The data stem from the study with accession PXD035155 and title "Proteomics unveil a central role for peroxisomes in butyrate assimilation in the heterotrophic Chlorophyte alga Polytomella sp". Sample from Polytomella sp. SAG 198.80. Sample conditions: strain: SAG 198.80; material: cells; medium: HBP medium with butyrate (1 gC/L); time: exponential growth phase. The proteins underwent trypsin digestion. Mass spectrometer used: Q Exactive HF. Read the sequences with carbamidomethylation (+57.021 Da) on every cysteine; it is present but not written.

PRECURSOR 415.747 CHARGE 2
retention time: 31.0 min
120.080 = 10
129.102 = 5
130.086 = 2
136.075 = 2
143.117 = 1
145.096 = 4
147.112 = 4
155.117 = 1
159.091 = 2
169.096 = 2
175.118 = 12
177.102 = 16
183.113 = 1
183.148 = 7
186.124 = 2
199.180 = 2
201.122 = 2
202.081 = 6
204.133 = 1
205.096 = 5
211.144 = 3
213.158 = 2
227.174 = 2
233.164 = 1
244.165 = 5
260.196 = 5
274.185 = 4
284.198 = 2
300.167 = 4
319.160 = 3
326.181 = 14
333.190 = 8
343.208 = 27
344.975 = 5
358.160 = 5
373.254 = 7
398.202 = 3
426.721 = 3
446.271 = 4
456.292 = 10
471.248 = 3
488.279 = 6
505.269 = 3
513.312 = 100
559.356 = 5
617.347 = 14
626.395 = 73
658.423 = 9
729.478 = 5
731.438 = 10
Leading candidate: GFLGLPAR [0.99]
Chemical formula: C39H63N11O9 | Calculated mass: 829.4810 Da | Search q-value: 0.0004 | Protein match: Uncharacterized protein (PPAR00522_LOCUS15349, A0A7S0VA47) | Residues: 398-405 | Order not shown by the fragments: G1-F2, P6-A7
Fragment annotation:
120.080 = 10 = imm. F
129.102 = 5 = ?
130.086 = 2 = ?
136.075 = 2 = ?
143.117 = 1 = ?
145.096 = 4 = ?
147.112 = 4 = ?
155.117 = 1 = ?
159.091 = 2 = ?
169.096 = 2 = internal PA
175.118 = 12 = y1
177.102 = 16 = a2
183.113 = 1 = ?
183.148 = 7 = internal LP-CO
186.124 = 2 = ?
199.180 = 2 = ?
201.122 = 2 = ?
202.081 = 6 = ?
204.133 = 1 = ?
205.096 = 5 = b2
211.144 = 3 = internal LP
213.158 = 2 = ?
227.174 = 2 = ?
233.164 = 1 = ?
244.165 = 5 = ?
260.196 = 5 = ?
274.185 = 4 = ?
284.198 = 2 = internal LGL
300.167 = 4 = b3-H2O
319.160 = 3 = ?
326.181 = 14 = y3-NH3
333.190 = 8 = ?
343.208 = 27 = y3
344.975 = 5 = ?
358.160 = 5 = ?
373.254 = 7 = ?
398.202 = 3 = ?
426.721 = 3 = ?
446.271 = 4 = ?
456.292 = 10 = y4
471.248 = 3 = ?
488.279 = 6 = ?
505.269 = 3 = ?
513.312 = 100 = y5
559.356 = 5 = ?
617.347 = 14 = ?
626.395 = 73 = y6
658.423 = 9 = ?
729.478 = 5 = ?
731.438 = 10 = ?